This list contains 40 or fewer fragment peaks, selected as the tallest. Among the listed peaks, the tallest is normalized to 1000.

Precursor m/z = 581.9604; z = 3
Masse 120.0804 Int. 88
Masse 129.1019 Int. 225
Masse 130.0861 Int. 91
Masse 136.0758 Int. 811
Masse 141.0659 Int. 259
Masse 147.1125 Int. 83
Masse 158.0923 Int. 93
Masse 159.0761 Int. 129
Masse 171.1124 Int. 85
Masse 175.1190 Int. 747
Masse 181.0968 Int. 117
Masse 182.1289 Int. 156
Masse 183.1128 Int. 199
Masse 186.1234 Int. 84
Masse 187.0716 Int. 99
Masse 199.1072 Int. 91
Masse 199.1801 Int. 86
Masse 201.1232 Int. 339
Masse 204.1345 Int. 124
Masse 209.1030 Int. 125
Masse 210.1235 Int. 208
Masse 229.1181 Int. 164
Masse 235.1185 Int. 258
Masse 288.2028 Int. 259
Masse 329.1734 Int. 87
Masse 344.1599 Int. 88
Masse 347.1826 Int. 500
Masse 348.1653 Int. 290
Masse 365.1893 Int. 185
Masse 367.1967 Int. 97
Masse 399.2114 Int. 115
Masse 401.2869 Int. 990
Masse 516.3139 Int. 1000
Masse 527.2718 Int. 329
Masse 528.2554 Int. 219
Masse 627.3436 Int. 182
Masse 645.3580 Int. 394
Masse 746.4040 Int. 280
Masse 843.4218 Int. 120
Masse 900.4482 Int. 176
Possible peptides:
1) QVHPTYTGNTEDLIR, probability 0.99
Modifications: none; Precursor error: +0.3 ppm; Share of listed intensity explained: 77%; Backbone bonds with an ion: 7 of 14; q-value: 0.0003; Species: Priestia megaterium; Stretches of unproven order: Q1-H3, P4-N9
Peak identities:
136.08  Imm-Y
141.07  int. TG-H2O
158.09  y1-NH3
159.08  int. TG
171.11  int. PT-CO
175.12  y1
181.10  int. PT-H2O
199.11  int. PT
201.12  int. DL-CO
210.12  b2-H2O
229.12  int. DL
235.12  int. HP
288.20  y2
347.18  b3-H2O
348.17  b3-NH3
365.19  b3
401.29  y3
516.31  y4
627.34  y5-H2O
645.36  y5
746.40  y6
843.42  y7-NH3
900.45  y8-NH3

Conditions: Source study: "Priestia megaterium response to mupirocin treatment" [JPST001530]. Organism(s): Priestia megaterium NBRC 15308 = ATCC 14581. The study examines the expression of two isoleucyl-tRNA synthetase genes (ileS1, constitutive; ileS2, stress-induced and conferring mupirocin resistance) in Priestia megaterium. Cells were grown under control conditions and with mupirocin, and their proteomes were analysed. Experimental condition: strain: NBRC 15308 (ATCC 14581). Digestion enzyme: trypsin. Which instrument? Q Exactive.